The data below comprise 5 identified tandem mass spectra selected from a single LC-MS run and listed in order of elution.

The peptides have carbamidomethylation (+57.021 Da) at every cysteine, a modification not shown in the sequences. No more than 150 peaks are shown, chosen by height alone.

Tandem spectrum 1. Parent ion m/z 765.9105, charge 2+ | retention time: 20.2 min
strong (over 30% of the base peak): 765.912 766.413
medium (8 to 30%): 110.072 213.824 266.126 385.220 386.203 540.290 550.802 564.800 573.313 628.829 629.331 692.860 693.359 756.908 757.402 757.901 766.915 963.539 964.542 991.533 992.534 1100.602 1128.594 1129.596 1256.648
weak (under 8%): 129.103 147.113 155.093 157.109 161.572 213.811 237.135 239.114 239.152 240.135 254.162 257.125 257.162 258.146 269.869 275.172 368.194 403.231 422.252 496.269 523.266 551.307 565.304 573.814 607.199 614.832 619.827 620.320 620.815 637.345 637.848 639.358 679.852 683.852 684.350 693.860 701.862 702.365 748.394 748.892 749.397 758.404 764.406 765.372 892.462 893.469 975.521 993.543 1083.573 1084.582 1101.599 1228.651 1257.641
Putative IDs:
* RPPAPSGTQVHQQK: near certain, 99%
PTMs: none
Share of listed intensity explained: 83%
Ions assigned: H immonium 110.072 | y(1)-H2O 129.103 | y(1) 147.113 | b(2)-NH3 237.135 | b(2) 254.162 | internal QQ 257.125 | y(2)-H2O 257.162 | y(2)-NH3 258.146 | internal HQ 266.126 | y(2) 275.172 | y(3)-H2O 385.220 | y(3)-NH3 386.203 | y(3) 403.231 | b(4) 422.252 | b(10)^2+ 496.269 | y(4)-NH3 523.266 | y(4) 540.290 | b(11)^2+ 564.800 | b(11)^2+ iso1 565.304 | b(12)-H2O^2+ 619.827 | b(12)-NH3^2+ 620.320 | b(12)^2+ 628.829 | b(12)^2+ iso1 629.331 | y(5) 639.358 | b(13)-H2O^2+ 683.852 | b(13)-NH3^2+ 684.350 | b(13)^2+ 692.860 | b(13)^2+ iso1 693.359 | b(13)^2+ iso2 693.860 | parent-H2O^2+ 756.908 | parent-NH3^2+ 757.402 | parent-NH3^2+ iso1 757.901 | parent-NH3^2+ iso2 758.404 | parent^2+ 765.912 | parent^2+ iso1 766.413 | parent^2+ iso2 766.915 | b(9) 892.462 | b(9) iso1 893.469 | a(10) 963.539 | a(10) iso1 964.542 | b(10) 991.533 | b(10) iso1 992.534 | b(10) iso2 993.543 | a(11) 1100.602 | a(11) iso1 1101.599 | b(11) 1128.594 | b(11) iso1 1129.596 | a(12) 1228.651 | b(12) 1256.648 | b(12) iso1 1257.641

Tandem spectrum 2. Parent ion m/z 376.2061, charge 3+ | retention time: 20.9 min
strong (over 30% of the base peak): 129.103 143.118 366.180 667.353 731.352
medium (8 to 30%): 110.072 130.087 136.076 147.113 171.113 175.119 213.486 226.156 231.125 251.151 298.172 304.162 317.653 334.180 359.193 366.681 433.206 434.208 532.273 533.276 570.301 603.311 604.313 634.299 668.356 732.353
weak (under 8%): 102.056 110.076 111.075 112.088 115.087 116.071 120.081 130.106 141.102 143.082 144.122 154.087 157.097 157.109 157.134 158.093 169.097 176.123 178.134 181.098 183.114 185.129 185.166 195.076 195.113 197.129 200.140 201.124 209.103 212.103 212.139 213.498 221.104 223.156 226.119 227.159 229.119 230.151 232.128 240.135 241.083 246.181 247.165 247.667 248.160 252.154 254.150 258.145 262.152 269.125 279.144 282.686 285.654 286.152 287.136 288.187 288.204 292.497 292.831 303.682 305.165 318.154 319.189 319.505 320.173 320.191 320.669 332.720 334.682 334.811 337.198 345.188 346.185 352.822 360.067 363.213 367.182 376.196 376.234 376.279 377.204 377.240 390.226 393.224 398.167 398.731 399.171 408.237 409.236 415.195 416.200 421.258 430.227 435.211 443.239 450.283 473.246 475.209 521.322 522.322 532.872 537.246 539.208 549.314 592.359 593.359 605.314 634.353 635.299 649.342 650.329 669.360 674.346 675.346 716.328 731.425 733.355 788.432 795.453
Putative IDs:
* VAPKPPQM(ox)SR: near certain, 99%
PTMs: oxidation on M8
Share of listed intensity explained: 42%
Ions assigned: R-NH3 immonium 112.088 | a(2) 143.118 | a(2) iso1 144.122 | y(1)-H2O 157.109 | y(1)-NH3 158.093 | b(2) 171.113 | y(1) 175.119 | y(1) iso1 176.123 | y(2) 262.152 | y(4)^2+ 269.125 | y(5)-CH4SO^2+ 285.654 | y(5)^2+ 317.653 | y(5)^2+ iso1 318.154 | y(8)^3+ 319.505 | y(6)-CH4SO^2+ 334.180 | y(6)-CH4SO^2+ iso1 334.682 | y(3)-CH4SO 345.188 | y(6)^2+ 366.180 | y(6)^2+ iso1 366.681 | y(6)^2+ iso2 367.182 | y(7)^2+ 430.227 | y(4)-CH4SO 473.246 | y(4) 537.246 | y(5)-CH4SO 570.301 | y(5) 634.299 | y(5) iso1 635.299 | y(6)-CH4SO 667.353 | y(6)-CH4SO iso1 668.356 | y(6)-CH4SO iso2 669.360 | y(6) 731.352 | y(6) iso1 732.353 | y(6) iso2 733.355 | y(7)-CH4SO 795.453
Looks chimeric with: AKHLAAVEER, charge 3, m/z 375.21; its peaks: b(2) 200.140 | y(2) 304.162 | b(3) 337.198 | y(3) 433.206 | b(4) 450.283 | b(5) 521.322 | y(4) 532.273 | b(6) 592.359 | y(5) 603.311 | y(6) 674.346

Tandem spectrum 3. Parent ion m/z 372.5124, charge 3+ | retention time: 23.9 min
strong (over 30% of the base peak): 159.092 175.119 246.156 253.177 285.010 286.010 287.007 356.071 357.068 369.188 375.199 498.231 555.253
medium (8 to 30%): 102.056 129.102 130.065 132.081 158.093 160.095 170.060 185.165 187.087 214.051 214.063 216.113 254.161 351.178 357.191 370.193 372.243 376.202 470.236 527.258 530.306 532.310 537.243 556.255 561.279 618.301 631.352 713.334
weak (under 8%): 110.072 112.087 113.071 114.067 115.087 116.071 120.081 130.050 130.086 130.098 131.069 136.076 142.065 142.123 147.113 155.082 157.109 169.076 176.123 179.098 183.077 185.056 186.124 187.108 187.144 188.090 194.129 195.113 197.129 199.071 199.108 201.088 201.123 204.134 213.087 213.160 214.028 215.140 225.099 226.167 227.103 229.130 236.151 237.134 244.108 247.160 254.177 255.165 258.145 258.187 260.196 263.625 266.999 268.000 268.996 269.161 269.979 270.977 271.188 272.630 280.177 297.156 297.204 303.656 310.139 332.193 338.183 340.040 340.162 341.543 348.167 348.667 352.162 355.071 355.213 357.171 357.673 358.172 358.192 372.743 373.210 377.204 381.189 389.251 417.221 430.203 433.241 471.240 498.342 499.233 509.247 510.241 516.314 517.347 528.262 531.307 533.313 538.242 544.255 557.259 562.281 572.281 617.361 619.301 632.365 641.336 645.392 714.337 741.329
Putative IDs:
* RPDEGWEAR: near certain, 99%
PTMs: none
Share of listed intensity explained: 54%
Ions assigned: E immonium 102.056 | R-NH3 immonium 112.087 | y(1)-H2O 157.109 | y(1)-NH3 158.093 | W immonium 159.092 | W immonium iso1 160.095 | y(1) 175.119 | y(1) iso1 176.123 | y(3)-H2O^2+ 179.098 | internal EA-H2O 183.077 | internal EA 201.088 | internal PD 213.087 | internal GW-CO 216.113 | a(2) 226.167 | y(2)-NH3 229.130 | b(2)-H2O 236.151 | b(2)-NH3 237.134 | internal GW 244.108 | y(2) 246.156 | y(2) iso1 247.160 | b(2) 254.161 | b(2) iso1 255.165 | y(4)-NH3^2+ 272.630 | b(3)-H2O 351.178 | b(3)-NH3 352.162 | y(3)-H2O 357.191 | y(3)-NH3 358.172 | y(3)-H2O iso1 358.192 | b(3) 369.188 | b(3) iso1 370.193 | y(3) 375.199 | y(3) iso1 376.202 | y(3) iso2 377.204 | a(4) 470.236 | a(4) iso1 471.240 | b(4) 498.231 | b(4) iso1 499.233 | a(5) 527.258 | a(5) iso1 528.262 | b(5)-H2O 537.243 | b(5)-H2O iso1 538.242 | y(4)-NH3 544.255 | b(5) 555.253 | b(5) iso1 556.255 | b(5) iso2 557.259 | y(4) 561.279 | y(4) iso1 562.281 | y(5) 618.301 | y(5) iso1 619.301 | a(6) 713.334 | a(6) iso1 714.337 | b(6) 741.329

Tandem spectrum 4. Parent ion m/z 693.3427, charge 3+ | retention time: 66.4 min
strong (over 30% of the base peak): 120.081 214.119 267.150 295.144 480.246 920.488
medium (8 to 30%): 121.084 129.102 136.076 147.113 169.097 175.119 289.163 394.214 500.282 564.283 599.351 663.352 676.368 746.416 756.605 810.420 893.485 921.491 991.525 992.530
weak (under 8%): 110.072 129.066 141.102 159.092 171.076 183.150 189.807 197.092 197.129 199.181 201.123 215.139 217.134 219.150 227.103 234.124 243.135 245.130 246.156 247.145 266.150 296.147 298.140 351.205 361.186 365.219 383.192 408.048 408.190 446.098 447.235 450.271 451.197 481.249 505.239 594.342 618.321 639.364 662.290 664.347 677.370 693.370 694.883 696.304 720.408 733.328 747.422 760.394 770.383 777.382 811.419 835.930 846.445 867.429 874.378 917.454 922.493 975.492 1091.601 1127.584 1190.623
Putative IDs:
* VNMPPAVDPAEFFVLM(ox)ER: very likely, 90%
PTMs: oxidation on M16
Share of listed intensity explained: 41%
Ions assigned: F immonium 120.081 | F immonium iso1 121.084 | y(1) 175.119 | b(2)-NH3 197.092 | b(2) 214.119 | internal PPA 266.150 | internal PAE 298.140 | internal PPAV 365.219 | internal PAVD 383.192 | internal FFV 394.214 | y(3) 451.197 | internal PPAVD 480.246 | internal PPAVD iso1 481.249 | y(4)-CH4SO 500.282 | y(4) 564.283 | y(5)-CH4SO 599.351 | y(5) 663.352 | y(6)-CH4SO 746.416 | y(6)-CH4SO iso1 747.422 | y(13)^2+ 770.383 | y(6) 810.420 | y(6) iso1 811.419 | y(15)^2+ 867.429 | y(7)-CH4SO 893.485 | y(10)-CH4SO 1190.623

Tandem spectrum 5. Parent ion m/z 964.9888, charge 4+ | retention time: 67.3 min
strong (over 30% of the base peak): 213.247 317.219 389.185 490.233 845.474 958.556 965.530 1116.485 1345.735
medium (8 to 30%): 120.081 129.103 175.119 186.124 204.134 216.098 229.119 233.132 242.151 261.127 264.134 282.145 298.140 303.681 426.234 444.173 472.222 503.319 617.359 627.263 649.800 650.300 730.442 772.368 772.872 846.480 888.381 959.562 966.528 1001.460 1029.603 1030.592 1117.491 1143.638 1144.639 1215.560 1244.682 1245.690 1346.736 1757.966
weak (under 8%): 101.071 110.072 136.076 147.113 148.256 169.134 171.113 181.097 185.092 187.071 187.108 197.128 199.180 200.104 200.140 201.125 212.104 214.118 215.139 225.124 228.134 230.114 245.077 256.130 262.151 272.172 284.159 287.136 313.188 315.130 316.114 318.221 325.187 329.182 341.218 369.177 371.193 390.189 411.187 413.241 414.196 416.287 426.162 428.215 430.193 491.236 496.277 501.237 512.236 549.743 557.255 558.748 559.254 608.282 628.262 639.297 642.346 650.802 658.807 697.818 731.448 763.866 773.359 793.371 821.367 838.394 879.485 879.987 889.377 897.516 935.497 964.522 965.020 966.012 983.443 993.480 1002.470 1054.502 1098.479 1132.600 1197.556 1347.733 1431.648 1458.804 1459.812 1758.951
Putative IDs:
* M(ox)IQTPDADLDVTNIIQADEPTTLTTNALDLNSVLGK: near certain, 99%
PTMs: oxidation on M1
Share of listed intensity explained: 64%
Ions assigned: Q immonium 101.071 | y(1)-H2O 129.103 | y(1) 147.113 | internal LG 171.113 | y(2)-H2O 186.124 | internal DA 187.071 | y(2)-NH3 187.108 | b(2)-CH4SO 197.128 | internal QA 200.104 | internal NI-CO 200.140 | internal VT 201.125 | y(2) 204.134 | internal QT-H2O 212.104 | internal TL 215.139 | internal TN 216.098 | internal NI 228.134 | internal DL 229.119 | internal QT 230.114 | a(2) 233.132 | internal IQ 242.151 | internal DE 245.077 | b(2) 261.127 | internal TNA 287.136 | internal IQA 313.188 | internal QAD 315.130 | internal ADE 316.114 | y(3) 317.219 | y(3) iso1 318.221 | b(3)-CH4SO 325.187 | internal TNI 329.182 | internal NII 341.218 | b(3) 389.185 | b(3) iso1 390.189 | internal PTTL 413.241 | internal NALD 414.196 | y(4) 416.287 | b(4)-CH4SO 426.234 | internal IQAD 428.215 | internal DVTN 430.193 | internal QADE 444.173 | b(4)-H2O 472.222 | b(4) 490.233 | b(4) iso1 491.236 | y(5) 503.319 | internal PDADL 512.236 | y(6) 617.359 | internal PDADLD 627.263 | internal PDADLD iso1 628.262 | y(7) 730.442 | y(7) iso1 731.448 | y(8) 845.474 | y(8) iso1 846.480 | y(17)^2+ 879.485 | y(17)^2+ iso1 879.987 | b(8) 888.381 | b(8) iso1 889.377 | y(18)-NH3^2+ 935.497 | y(9) 958.556 | y(9) iso1 959.562 | b(9)-H2O 983.443 | b(9) 1001.460 | b(9) iso1 1002.470 | y(10) 1029.603 | b(10)-H2O 1098.479 | b(10) 1116.485 | b(10) iso1 1117.491 | y(11) 1143.638 | y(11) iso1 1144.639 | b(11)-H2O 1197.556 | b(11) 1215.560 | y(12) 1244.682 | y(12) iso1 1245.690 | y(13) 1345.735 | y(13) iso1 1346.736 | y(13) iso2 1347.733 | y(14) 1458.804 | y(14) iso1 1459.812 | y(17) 1757.966

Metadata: Monoclonal antibodies were used to immunoprecipitate their target proteins from cell culture extracts, maize or zebrafish tissue lysates. The specific bands, identified by comparison with a negative antibody control on SDS-PAGE and Western blot, were excised and analysed by LC-MS/MS to identify the antigen. Sample details: material: SDS-PAGE gel band of immunoprecipitate; treatment: immunoprecipitation with monoclonal antibody; extract: antibody pull-down, in-gel digest. The proteins underwent trypsin digestion. Fragmented by HCD.